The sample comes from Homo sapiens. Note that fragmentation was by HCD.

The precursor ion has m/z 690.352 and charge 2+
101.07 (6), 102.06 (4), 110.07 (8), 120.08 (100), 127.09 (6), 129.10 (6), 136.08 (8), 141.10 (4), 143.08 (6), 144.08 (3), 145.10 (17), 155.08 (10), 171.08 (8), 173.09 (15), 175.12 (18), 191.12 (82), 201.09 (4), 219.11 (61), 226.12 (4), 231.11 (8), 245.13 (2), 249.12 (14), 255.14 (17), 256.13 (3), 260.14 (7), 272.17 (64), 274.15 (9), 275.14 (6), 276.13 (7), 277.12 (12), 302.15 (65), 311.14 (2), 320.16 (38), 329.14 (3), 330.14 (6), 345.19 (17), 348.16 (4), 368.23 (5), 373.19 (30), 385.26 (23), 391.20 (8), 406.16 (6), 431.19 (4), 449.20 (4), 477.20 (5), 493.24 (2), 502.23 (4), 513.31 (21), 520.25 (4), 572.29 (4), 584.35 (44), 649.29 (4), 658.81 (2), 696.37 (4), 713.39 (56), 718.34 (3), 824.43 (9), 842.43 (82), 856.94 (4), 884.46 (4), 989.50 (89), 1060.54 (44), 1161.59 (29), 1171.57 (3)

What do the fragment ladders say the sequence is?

The neutral mass calculated from the precursor m/z 690.352 and charge 2+ is 1378.689 Da.

Beginning at water plus a proton (19.018), read the y ions from the C-terminus:
y1 175.12: +156.10 = R
y2 272.17: +97.05 = P
y3 385.26: +113.09 = L/I
y4 513.31: +128.05 = Q
y5 584.35: +71.04 = A
y6 713.39: +129.04 = E
y7 842.43: +129.04 = E
y8 989.50: +147.07 = F
y9 1060.54: +71.04 = A
y10 1161.59: +101.05 = T
Delta mass, final y ion to intact peptide (MH+): 218.11 = perhaps A + F (order unknown)

Start at 1.007 (a proton) and follow the b series from the N-terminus:
b2 219.11: +218.10 = perhaps A + F (order unknown)
b3 320.16: +101.05 = T
b4 391.20: +71.04 = A

That gives [218.10]TAFEEAQLPR; these steps do not settle the rest. L is written for L/I.

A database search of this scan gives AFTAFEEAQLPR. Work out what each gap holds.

218.10 Da is AF, whose residues add up to 218.106.
Peptide mass: 1378.688 Da (calculated).

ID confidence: 0.99
Peak annotations: [(101.07, "imm(Q)"), (102.06, "imm(E)"), (120.08, "imm(F)"), (145.10, "int(TA-CO)"), (155.08, "int(TA-H2O)"), (173.09, "int(TA)"), (175.12, "y1"), (191.12, "a2"), (201.09, "int(EA)"), (219.11, "b2"), (231.11, "int(FT-H2O)"), (249.12, "int(FT)"), (255.14, "y2-NH3"), (272.17, "y2"), (277.12, "int(FE)"), (302.15, "b3-H2O"), (311.14, "int(EAQ-H2O)"), (320.16, "b3"), (329.14, "int(EAQ)"), (330.14, "int(AFE-H2O)"), (348.16, "int(AFE)"), (368.23, "y3-NH3"), (373.19, "b4-H2O"), (385.26, "y3"), (391.20, "b4"), (406.16, "int(FEE)"), (449.20, "int(TAFE)"), (513.31, "y4"), (520.25, "b5-H2O"), (572.29, "y10-H2O++"), (584.35, "y5"), (696.37, "y6-NH3"), (713.39, "y6"), (824.43, "y7-H2O"), (842.43, "y7"), (989.50, "y8"), (1060.54, "y9"), (1161.59, "y10")]